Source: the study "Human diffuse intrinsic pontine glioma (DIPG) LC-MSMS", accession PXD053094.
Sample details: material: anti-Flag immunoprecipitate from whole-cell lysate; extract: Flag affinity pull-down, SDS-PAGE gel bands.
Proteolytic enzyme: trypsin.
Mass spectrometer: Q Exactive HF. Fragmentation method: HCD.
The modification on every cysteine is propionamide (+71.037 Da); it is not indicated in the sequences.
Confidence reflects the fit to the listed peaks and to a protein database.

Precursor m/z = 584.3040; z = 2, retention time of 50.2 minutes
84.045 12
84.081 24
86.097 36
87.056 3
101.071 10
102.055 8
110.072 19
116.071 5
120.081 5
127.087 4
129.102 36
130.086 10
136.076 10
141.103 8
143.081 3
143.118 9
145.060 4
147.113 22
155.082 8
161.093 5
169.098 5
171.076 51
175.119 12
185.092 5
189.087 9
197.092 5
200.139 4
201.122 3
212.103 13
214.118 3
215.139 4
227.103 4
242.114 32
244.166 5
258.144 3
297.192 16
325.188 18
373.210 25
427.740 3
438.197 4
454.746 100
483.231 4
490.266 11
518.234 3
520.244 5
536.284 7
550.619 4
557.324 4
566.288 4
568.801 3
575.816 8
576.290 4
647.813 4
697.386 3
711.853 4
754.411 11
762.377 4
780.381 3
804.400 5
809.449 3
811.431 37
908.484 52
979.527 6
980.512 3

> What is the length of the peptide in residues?
It contains 12 residues.

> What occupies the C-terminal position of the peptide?
K = lysine.

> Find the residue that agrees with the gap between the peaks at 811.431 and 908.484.
Between the peaks lies a gap of 97.053, matching proline (P), for which the residue mass is 97.053.

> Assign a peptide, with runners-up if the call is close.
1. STAPGGIPNPEK (prob. 0.99)

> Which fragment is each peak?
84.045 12 immonium E-H2O
84.081 24 immonium K-NH3
86.097 36 immonium L/I
87.056 3 immonium N
101.071 10 ?
102.055 8 immonium E
110.072 19 ?
116.071 5 ?
120.081 5 ?
127.087 4 internal-PG-CO
129.102 36 y1-H2O
130.086 10 y1-NH3
136.076 10 ?
141.103 8 internal-AP-CO
143.081 3 ?
143.118 9 ?
145.060 4 ?
147.113 22 y1
155.082 8 internal-PG
161.093 5 a2
169.098 5 internal-AP
171.076 51 b2-H2O
175.119 12 ?
185.092 5 ?
189.087 9 b2
197.092 5 ?
200.139 4 ?
201.122 3 ?
212.103 13 internal-PN
214.118 3 ?
215.139 4 ?
227.103 4 internal-PE
242.114 32 b3-H2O
244.166 5 ?
258.144 3 y2-H2O
297.192 16 ?
325.188 18 internal-IPN
373.210 25 y3
427.740 3 ?
438.197 4 internal-PNPE
454.746 100 y9++
483.231 4 ?
490.266 11 y10++
518.234 3 ?
520.244 5 ?
536.284 7 internal-PGGIPN
550.619 4 ?
557.324 4 ?
566.288 4 b7-H2O
568.801 3 ?
575.816 8 ?
576.290 4 ?
647.813 4 ?
697.386 3 y6
711.853 4 ?
754.411 11 y7
762.377 4 ?
780.381 3 ?
804.400 5 ?
809.449 3 ?
811.431 37 y8
908.484 52 y9
979.527 6 y10
980.512 3 ?

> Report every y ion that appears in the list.
y1, y3, y6, y7, y8, y9 and y10.

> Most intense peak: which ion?
The signal at m/z 454.746 is annotated y9++: the last 9 residues (PGGIPNPEK), charge 2+.

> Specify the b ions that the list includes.
b2.